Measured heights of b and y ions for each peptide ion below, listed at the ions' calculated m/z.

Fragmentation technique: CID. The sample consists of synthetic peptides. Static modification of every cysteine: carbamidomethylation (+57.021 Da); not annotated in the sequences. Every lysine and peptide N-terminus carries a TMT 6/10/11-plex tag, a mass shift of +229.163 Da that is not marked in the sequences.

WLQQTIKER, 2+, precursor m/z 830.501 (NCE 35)
304.162	3	y2
387.755	21	y4^2
416.250	74	b1
502.309	5	y6^2
529.334	61	b2
566.338	8	y7^2
622.880	21	y8^2
657.392	53	b3
661.419	29	y3
678.924	32	b7^2
743.445	61	b8^2
774.503	32	y4
785.451	32	b4
875.551	39	y5
886.498	18	b5
999.582	18	b6
1003.610	42	y6
1131.668	79	y7
1244.752	100	y8
1356.840	13	b7
1485.883	82	b8

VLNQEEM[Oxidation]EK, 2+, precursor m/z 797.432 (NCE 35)
329.239	83	b1
376.276	100	y1
442.323	71	b2
455.723	2	y5^2
505.318	25	y2
519.752	4	y6^2
556.366	71	b3
576.774	4	y7^2
652.354	46	y3
684.424	42	b4
781.396	54	y4
813.467	62	b5
910.439	38	y5
942.509	75	b6
1038.497	25	y6
1089.545	29	b7
1152.540	54	y7
1218.587	67	b8
1265.625	92	y8

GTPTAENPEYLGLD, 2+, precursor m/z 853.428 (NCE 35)
304.150	6	y3
388.239	6	b2
417.234	14	y4
580.298	8	y5
586.340	6	b4
657.377	11	b5
709.340	3	y6
786.419	100	b6
806.393	42	y7
900.462	50	b7
920.436	19	y8
1049.479	3	y9
1120.516	14	y10
1126.558	22	b9
1289.621	25	b10
1318.616	3	y12
1402.705	8	b11
1459.727	6	b12

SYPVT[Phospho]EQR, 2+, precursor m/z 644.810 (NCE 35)
303.178	100	y2
317.202	10	b1
432.220	62	y3
480.266	50	b2
577.318	7	b3
613.234	96	y4
676.387	11	b4
712.303	8	y5
809.355	30	y6
857.401	2	b5
972.419	8	y7
986.443	23	b6
1114.502	12	b7

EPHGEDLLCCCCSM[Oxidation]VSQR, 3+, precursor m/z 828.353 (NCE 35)
297.166	6	b3^2
303.178	4	y2
325.677	4	b4^2
359.213	16	b1
390.210	41	y3
442.192	1	y7^2
447.711	100	b6^2
456.266	4	b2
489.278	16	y4
504.253	70	b7^2
522.207	3	y8^2
560.795	36	b8^2
593.324	21	b3
602.222	10	y9^2
636.313	9	y5
640.811	33	b9^2
650.346	9	b4
682.238	25	y10^2
720.826	13	b10^2
723.345	21	y6
738.780	9	y11^2
779.389	7	b5
795.322	26	y12^2
800.841	22	b11^2
852.835	1	y13^2
880.857	11	b12^2
883.376	21	y7
894.415	14	b6
924.373	12	b13^2
945.867	4	y15^2
997.890	35	b14^2
1007.500	18	b7
1014.397	1	y16^2
1043.407	26	y8
1047.425	71	b15^2
1062.923	16	y17^2
1090.941	7	b16^2
1120.584	31	b8
1154.970	18	b17^2
1203.437	32	y9
1280.614	6	b9
1363.468	35	y10
1440.645	2	b10
1476.552	7	y11
1589.636	3	y12

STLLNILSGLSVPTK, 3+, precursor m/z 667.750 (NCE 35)
376.276	3	y1
574.376	100	y3
622.395	15	y10^2
644.418	2	b4
673.445	3	y4
760.477	5	y5
871.545	3	b6
984.629	2	b7